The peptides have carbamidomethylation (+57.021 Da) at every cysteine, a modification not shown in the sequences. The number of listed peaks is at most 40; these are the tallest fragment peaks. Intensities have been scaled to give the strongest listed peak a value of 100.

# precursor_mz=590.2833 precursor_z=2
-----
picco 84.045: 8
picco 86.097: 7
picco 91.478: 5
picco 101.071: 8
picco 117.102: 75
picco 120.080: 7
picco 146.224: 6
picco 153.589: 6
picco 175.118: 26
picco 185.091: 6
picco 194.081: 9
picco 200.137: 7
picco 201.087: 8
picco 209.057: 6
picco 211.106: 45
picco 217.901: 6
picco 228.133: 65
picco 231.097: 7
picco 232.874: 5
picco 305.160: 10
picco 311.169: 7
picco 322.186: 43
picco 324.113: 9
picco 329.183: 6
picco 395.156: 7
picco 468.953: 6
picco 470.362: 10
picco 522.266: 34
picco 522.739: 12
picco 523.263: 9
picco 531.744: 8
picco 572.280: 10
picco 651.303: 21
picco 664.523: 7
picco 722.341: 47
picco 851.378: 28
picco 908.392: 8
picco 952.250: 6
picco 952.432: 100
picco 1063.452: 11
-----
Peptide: VQTEAEAEFR
Chance of being right: 99%
Runners-up: nothing close
PTMs: none
Precursor error: -4.0 ppm
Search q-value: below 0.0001
Protein's organism: Nitrospira moscoviensis
Fragment assignments: 84.045 is Imm-E-18, 101.071 is Imm-Q, 120.080 is Imm-F, 175.118 is y1, 200.137 is a2, 201.087 is internal-EA, 211.106 is b2-17, 228.133 is b2, 231.097 is internal-TE, 305.160 is y2-17, 311.169 is b3-18, 322.186 is y2, 329.183 is b3, 522.266 is y4, 531.744 is y9-18^2, 651.303 is y5, 722.341 is y6, 851.378 is y7, 952.432 is y8, 1063.452 is y9-17

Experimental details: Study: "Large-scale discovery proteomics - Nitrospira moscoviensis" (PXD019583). The sample comes from Nitrospira moscoviensis. Conditions of this sample: run type: fraction series; strain: M-1; genome: NZ_CP011801.1; material: cells; medium: NOB mineral salts medium with nitrite; setting: membrane bioreactor, steady state; extract: soluble protein fraction, high pH reversed-phase fractionated; fraction: high pH fraction 8. Digestion of the proteins employed trypsin. Note that the instrument was Q Exactive.